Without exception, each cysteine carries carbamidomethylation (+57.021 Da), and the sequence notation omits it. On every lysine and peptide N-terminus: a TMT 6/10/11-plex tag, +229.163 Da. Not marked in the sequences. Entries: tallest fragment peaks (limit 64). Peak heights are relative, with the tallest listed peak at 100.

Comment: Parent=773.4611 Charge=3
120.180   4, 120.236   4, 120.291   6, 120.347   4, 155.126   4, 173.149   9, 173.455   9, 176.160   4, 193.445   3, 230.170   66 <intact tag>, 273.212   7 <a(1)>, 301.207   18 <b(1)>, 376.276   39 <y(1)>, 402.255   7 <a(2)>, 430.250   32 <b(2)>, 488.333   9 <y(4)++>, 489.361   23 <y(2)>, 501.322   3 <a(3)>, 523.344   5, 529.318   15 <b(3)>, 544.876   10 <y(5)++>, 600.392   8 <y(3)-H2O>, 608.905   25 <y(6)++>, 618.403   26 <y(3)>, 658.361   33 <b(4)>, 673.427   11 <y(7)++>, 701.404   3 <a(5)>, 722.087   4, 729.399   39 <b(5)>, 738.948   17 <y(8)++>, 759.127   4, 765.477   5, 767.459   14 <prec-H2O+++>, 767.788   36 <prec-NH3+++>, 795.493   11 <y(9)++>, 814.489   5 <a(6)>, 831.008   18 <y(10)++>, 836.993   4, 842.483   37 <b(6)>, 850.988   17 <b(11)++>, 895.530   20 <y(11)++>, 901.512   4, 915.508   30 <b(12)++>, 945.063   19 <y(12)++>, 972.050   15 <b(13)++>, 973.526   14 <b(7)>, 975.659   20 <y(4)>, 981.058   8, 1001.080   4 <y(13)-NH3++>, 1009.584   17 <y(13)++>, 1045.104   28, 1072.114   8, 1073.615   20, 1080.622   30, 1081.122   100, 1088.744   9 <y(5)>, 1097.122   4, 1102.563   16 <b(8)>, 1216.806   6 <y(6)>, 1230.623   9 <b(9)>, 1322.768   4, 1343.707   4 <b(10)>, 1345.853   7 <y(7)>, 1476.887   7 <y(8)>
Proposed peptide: AEVEAIMEQLKELK
Probability: 99%
Modifications: only the fixed ones | Precursor mass error: +3.4 ppm | Intensity explained: 73% | Protein match: Outer dense fiber protein 2 (ODF2, Q5BJF6) | Location: 379-392 | Species: Homo sapiens | Precursor neutral mass: 2317.361 Da | Residues whose order the peaks leave open: none

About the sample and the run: The origin of the sample is Homo sapiens. Conditions of this sample: material: sperm from semen; clinical group: normal. Digest: trypsin. Note that the data were acquired on Orbitrap Fusion with HCD fragmentation.